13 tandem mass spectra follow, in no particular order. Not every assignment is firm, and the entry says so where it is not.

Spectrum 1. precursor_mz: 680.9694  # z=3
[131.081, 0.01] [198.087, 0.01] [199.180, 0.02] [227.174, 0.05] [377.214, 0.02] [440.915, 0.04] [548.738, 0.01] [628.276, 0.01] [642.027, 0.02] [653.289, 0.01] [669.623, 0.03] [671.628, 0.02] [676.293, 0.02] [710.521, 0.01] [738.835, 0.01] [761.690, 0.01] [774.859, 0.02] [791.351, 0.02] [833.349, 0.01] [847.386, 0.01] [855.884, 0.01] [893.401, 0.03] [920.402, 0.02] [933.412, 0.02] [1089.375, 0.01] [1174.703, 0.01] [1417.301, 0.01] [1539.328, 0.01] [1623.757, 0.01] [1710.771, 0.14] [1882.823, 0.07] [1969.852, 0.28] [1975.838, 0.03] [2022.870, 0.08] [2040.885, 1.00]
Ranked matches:
1. ASGDYAIVIAHNPDSDTTR + a calcium ion in place of two protons (+37.947 Da) (site open) [0.40]
Annotated peaks:
131.081 → a(2)
198.087 → b(3)-H2O
377.214 → y(3)
628.276 → y(17) 3+
738.835 → y(13) 2+
855.884 → y(15) 2+
1710.771 → y(15)
1882.823 → y(17)
1969.852 → y(18)
2040.885 → prec

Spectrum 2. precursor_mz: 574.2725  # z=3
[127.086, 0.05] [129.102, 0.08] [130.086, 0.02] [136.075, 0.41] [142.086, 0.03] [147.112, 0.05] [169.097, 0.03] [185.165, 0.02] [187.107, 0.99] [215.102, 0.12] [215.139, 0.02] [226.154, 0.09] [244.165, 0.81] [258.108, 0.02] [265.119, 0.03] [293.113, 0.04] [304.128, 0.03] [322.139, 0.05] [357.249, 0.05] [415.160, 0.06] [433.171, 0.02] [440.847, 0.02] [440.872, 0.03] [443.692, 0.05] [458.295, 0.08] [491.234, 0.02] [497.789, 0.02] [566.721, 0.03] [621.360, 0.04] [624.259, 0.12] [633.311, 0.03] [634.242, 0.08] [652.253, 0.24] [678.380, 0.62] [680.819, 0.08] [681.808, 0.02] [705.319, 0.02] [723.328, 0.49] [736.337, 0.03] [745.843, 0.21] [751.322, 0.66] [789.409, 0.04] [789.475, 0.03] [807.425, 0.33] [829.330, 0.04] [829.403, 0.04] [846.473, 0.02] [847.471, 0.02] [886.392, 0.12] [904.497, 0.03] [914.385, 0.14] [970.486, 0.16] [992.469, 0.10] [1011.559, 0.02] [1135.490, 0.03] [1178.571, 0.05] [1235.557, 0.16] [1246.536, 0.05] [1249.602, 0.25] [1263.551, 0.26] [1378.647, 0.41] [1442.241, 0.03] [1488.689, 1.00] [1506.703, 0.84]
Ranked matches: no reliable match

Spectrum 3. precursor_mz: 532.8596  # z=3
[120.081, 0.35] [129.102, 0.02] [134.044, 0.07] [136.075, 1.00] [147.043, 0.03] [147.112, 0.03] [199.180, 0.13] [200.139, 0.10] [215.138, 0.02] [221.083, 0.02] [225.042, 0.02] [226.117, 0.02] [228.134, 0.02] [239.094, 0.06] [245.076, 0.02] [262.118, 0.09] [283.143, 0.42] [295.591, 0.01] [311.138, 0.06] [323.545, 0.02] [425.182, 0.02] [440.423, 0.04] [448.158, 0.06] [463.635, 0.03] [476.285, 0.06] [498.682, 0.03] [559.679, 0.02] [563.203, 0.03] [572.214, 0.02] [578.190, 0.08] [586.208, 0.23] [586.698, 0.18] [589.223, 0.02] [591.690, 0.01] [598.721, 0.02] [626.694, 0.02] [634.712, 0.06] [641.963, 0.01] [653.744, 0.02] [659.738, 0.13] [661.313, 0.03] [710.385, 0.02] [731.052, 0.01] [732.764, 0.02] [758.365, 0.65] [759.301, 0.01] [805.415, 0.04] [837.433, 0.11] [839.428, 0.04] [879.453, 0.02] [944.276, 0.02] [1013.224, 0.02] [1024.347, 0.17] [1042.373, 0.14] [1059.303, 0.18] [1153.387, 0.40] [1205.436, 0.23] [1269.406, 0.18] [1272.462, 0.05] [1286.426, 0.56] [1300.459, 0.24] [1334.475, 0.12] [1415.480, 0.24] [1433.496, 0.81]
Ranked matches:
1. YFNIAENEGEEED, carrying a calcium ion in place of two protons (+37.947 Da) at an undetermined site [0.90]
Annotated peaks:
120.081 → F immonium
134.044 → y(1)
136.075 → Y immonium
200.139 → internal NI-CO
228.134 → internal NI
245.076 → y(2)-H2O
262.118 → internal FN
283.143 → a(2)
311.138 → b(2)
425.182 → b(3)
578.190 → y(5)
1059.303 → y(9)
1205.436 → b(10)
1269.406 → y(11)-NH3
1286.426 → y(11)
1334.475 → b(11)
1415.480 → y(12)-H2O
1433.496 → y(12)

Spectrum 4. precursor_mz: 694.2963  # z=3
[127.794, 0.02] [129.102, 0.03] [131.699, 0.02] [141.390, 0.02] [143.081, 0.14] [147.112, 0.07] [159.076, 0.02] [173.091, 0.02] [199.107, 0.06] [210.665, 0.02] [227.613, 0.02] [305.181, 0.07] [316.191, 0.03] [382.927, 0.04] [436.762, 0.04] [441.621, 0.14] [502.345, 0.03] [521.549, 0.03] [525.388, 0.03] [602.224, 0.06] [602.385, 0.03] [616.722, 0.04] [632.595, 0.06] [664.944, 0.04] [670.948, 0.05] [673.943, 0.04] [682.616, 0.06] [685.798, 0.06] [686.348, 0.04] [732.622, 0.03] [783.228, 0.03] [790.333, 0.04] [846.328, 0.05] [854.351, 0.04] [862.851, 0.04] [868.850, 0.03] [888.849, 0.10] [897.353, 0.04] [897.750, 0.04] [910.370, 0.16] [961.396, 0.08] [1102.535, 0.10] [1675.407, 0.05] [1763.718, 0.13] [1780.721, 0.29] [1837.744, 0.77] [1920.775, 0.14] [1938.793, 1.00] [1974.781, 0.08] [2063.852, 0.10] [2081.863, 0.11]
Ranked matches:
1. AATGGGSSEGGNFTITSQDGTK with a calcium ion in place of two protons (+37.947 Da) (unlocalised) [0.40]
Annotated peaks:
129.102 → y(1)-H2O
143.081 → b(2)
147.112 → y(1)
159.076 → internal TG
173.091 → internal AT
305.181 → y(3)
790.333 → y(15) 2+
910.370 → y(19)-H2O 2+
1780.721 → y(18)
1837.744 → y(19)
1920.775 → y(20)-H2O
1938.793 → y(20)

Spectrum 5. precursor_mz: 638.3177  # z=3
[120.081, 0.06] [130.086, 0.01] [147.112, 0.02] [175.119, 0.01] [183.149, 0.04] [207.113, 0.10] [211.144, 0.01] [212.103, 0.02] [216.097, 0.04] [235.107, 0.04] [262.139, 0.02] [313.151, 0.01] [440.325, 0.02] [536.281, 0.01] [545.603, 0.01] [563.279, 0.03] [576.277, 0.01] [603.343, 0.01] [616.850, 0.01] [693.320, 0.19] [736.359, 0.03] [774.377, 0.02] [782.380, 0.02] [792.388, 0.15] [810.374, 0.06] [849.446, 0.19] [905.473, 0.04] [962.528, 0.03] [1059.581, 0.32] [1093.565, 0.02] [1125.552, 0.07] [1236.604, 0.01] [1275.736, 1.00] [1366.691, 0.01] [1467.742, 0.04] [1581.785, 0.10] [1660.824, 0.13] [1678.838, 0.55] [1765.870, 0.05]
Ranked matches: no confident match

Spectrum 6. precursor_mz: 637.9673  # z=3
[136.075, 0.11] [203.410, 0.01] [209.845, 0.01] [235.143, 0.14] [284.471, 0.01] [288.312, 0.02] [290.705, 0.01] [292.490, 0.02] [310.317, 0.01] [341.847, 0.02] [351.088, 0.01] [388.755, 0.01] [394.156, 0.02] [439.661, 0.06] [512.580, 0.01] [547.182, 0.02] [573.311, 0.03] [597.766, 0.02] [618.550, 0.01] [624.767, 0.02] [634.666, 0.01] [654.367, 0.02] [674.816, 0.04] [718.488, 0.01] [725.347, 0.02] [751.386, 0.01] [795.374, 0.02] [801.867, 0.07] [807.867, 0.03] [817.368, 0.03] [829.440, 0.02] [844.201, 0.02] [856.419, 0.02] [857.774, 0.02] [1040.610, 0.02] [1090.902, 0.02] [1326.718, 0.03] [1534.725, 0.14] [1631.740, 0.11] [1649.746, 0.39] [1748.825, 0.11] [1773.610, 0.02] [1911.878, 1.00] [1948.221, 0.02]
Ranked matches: unidentified

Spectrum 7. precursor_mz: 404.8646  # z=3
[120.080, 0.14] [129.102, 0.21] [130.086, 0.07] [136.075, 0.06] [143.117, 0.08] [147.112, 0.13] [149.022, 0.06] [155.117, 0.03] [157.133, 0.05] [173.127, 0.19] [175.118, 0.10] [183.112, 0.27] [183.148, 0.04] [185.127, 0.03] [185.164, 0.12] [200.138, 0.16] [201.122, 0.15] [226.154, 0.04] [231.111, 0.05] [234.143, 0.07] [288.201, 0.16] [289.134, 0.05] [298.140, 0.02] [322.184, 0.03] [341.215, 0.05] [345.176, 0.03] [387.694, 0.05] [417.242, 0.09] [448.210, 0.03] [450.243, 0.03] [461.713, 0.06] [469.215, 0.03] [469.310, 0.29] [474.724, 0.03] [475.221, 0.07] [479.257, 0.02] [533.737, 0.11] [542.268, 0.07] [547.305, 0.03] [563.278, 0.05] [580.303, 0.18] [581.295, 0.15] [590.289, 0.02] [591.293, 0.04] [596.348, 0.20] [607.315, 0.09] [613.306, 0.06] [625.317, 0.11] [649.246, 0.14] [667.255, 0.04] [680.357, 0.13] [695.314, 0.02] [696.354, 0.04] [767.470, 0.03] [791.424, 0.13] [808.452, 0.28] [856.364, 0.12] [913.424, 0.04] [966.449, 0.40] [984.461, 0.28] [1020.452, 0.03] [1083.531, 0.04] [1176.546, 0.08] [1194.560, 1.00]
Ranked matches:
1. EVATLDALQSK with a calcium ion in place of two protons (+37.947 Da) (unlocalised) [0.90]
Annotated peaks:
129.102 → y(1)-H2O
130.086 → y(1)-NH3
147.112 → y(1)
201.122 → a(2)
234.143 → y(2)
345.176 → y(3)-NH3
448.210 → y(8)-H2O 2+
542.268 → y(10) 2+
649.246 → b(6)-H2O
667.255 → b(6)
913.424 → y(8)
966.449 → y(9)-H2O
984.461 → y(9)
1083.531 → y(10)

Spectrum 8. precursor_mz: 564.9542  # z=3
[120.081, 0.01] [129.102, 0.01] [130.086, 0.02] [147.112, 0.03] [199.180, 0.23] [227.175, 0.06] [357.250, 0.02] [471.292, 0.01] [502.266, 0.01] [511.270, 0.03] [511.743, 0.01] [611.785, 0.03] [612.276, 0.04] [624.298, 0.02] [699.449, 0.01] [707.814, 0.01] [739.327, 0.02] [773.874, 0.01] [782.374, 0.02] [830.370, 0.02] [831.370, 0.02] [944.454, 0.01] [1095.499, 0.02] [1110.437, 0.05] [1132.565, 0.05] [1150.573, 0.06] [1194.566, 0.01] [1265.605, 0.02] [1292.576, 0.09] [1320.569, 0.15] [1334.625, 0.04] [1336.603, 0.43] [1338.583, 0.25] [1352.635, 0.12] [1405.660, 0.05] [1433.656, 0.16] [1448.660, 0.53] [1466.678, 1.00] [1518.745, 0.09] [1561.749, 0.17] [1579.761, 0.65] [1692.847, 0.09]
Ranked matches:
1. IINSDEVQSVVNPIK, carrying a calcium ion in place of two protons (+37.947 Da) at an undetermined site [0.90]
Annotated peaks:
129.102 → y(1)-H2O
130.086 → y(1)-NH3
147.112 → y(1)
199.180 → a(2)
227.175 → b(2)
357.250 → y(3)
471.292 → y(4)
624.298 → y(11)-H2O 2+
1132.565 → y(10)-H2O
1150.573 → y(10)
1265.605 → y(11)
1334.625 → y(12)-H2O
1336.603 → b(12)
1352.635 → y(12)
1405.660 → a(13)
1433.656 → b(13)
1448.660 → y(13)-H2O
1466.678 → y(13)
1561.749 → y(14)-H2O
1579.761 → y(14)
1692.847 → prec

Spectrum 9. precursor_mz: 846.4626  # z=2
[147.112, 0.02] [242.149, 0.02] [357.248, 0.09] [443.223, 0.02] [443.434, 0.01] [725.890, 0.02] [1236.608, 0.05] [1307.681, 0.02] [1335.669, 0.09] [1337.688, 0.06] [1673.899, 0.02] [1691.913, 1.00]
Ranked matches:
1. GAIIGDTIVSGTEVPIK with a sodium ion in place of a proton (+21.982 Da) (unlocalised) [0.40]
Annotated peaks:
147.112 → y(1)
242.149 → b(3)
357.248 → y(3)
725.890 → y(14) 2+
1236.608 → b(13)
1307.681 → a(14)
1335.669 → b(14)
1337.688 → y(13)
1691.913 → prec

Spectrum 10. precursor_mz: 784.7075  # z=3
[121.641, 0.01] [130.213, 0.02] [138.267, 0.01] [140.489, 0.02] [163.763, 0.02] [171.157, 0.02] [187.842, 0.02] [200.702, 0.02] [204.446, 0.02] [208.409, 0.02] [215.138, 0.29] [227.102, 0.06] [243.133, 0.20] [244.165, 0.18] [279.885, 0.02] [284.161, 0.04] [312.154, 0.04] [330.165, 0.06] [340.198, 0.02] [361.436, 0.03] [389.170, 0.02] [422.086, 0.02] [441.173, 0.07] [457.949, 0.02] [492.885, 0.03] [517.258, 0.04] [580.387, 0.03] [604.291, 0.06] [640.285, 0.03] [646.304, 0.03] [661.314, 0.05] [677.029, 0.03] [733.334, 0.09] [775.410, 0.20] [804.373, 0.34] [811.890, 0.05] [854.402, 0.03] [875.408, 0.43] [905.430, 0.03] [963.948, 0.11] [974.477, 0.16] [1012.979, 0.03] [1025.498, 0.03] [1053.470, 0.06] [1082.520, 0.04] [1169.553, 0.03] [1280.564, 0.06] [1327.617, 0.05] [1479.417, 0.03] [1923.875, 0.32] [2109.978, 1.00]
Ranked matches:
1. LESVDTSAVEPEVVAAESGSEPK plus a sodium ion in place of a proton (+21.982 Da), site not determined [0.90]
Annotated peaks:
215.138 → a(2)
227.102 → internal EP
243.133 → b(2)
244.165 → y(2)
312.154 → b(3)-H2O
330.165 → b(3)
517.258 → y(5)
604.291 → y(6)
661.314 → y(13) 2+
733.334 → y(7)
804.373 → y(8)
854.402 → y(17) 2+
875.408 → y(9)
974.477 → y(10)
1923.875 → y(19)
2109.978 → y(21)

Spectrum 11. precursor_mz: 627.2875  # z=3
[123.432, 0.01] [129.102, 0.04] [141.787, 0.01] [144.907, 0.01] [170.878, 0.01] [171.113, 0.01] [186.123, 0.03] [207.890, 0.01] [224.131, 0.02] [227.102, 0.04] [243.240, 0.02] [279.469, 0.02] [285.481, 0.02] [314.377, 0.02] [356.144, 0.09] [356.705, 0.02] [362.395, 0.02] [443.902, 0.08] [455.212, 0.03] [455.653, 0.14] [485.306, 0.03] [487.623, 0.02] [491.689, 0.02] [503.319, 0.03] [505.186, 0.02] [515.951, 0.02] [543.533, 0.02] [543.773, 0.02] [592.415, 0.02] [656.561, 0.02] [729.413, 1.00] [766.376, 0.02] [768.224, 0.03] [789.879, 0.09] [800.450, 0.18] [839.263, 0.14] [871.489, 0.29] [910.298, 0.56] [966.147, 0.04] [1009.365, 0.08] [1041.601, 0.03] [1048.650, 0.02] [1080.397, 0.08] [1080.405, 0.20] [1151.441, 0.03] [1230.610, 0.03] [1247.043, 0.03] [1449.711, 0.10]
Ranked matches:
1. DGEEGEEAAVAAPEEVKK, carrying a sodium ion in place of a proton (+21.982 Da) at an undetermined site [0.90]
Annotated peaks:
129.102 → y(1)-H2O
171.113 → internal AV
227.102 → internal PE
356.144 → internal PEE
455.212 → internal PEEV
485.306 → y(4)-H2O
503.319 → y(4)
729.413 → y(6)
768.224 → b(7)
789.879 → y(15) 2+
800.450 → y(7)
839.263 → b(8)
871.489 → y(8)
910.298 → b(9)
1009.365 → b(10)
1041.601 → y(10)
1080.405 → b(11)
1151.441 → b(12)
1449.711 → y(14)

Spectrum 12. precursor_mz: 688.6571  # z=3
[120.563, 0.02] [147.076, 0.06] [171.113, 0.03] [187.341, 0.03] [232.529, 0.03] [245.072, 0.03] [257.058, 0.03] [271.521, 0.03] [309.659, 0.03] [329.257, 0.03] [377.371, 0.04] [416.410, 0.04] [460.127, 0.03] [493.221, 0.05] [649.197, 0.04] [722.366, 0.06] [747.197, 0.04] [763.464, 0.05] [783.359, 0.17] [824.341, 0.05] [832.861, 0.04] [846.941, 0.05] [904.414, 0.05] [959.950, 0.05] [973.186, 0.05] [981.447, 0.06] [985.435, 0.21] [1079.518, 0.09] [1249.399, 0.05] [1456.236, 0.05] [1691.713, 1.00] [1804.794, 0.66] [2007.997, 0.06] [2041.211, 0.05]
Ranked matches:
1. VDRPADEMAVEEPTEIIGA + a sodium ion in place of a proton (+21.982 Da) (site open) [0.40]
Annotated peaks:
147.076 → y(2)
171.113 → internal AV
493.221 → b(9) 2+
722.366 → y(7)
783.359 → b(7)
985.435 → b(9)
1079.518 → y(10)
1691.713 → b(15)
1804.794 → b(16)

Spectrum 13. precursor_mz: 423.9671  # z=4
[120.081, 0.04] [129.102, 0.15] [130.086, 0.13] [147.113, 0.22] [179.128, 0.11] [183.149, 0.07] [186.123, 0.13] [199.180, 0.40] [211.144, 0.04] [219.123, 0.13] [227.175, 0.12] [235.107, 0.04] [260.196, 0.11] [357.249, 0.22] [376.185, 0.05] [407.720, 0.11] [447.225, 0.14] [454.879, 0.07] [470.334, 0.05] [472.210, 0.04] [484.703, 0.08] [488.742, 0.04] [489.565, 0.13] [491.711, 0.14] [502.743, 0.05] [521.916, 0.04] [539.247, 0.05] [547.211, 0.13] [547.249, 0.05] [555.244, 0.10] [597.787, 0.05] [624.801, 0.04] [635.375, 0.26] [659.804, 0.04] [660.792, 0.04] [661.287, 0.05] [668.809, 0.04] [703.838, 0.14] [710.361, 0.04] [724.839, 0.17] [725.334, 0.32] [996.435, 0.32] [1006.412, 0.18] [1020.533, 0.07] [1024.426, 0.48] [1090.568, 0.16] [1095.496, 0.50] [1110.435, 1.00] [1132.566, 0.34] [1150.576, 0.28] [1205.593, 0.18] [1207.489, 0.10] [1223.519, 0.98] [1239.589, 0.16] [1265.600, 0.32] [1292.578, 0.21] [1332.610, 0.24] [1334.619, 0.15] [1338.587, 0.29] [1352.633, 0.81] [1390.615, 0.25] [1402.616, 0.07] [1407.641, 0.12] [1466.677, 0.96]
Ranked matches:
1. IINSDEVQSVVNPIK, carrying a calcium ion in place of two protons (+37.947 Da) at an undetermined site [0.90]
Annotated peaks:
129.102 → y(1)-H2O
130.086 → y(1)-NH3
147.113 → y(1)
179.128 → y(3) 2+
183.149 → internal PI-CO
199.180 → a(2)
211.144 → internal PI
227.175 → b(2)
260.196 → y(2)
357.249 → y(3)
724.839 → y(13)-H2O 2+
725.334 → y(13)-NH3 2+
996.435 → a(9)
1006.412 → b(9)-H2O
1024.426 → b(9)
1132.566 → y(10)-H2O
1150.576 → y(10)
1265.600 → y(11)
1334.619 → y(12)-H2O
1352.633 → y(12)
1466.677 → y(13)

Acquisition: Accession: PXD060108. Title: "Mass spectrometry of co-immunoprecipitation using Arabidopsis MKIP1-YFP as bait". This sample is of Arabidopsis thaliana origin. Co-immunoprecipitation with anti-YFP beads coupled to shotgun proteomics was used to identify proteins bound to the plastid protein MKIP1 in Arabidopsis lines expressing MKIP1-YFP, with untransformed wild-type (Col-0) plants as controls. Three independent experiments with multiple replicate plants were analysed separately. The proteins had been digested by trypsin. Note that the instrument was Q Exactive. The software merged each recognised isotope cluster into one peak at charge 1.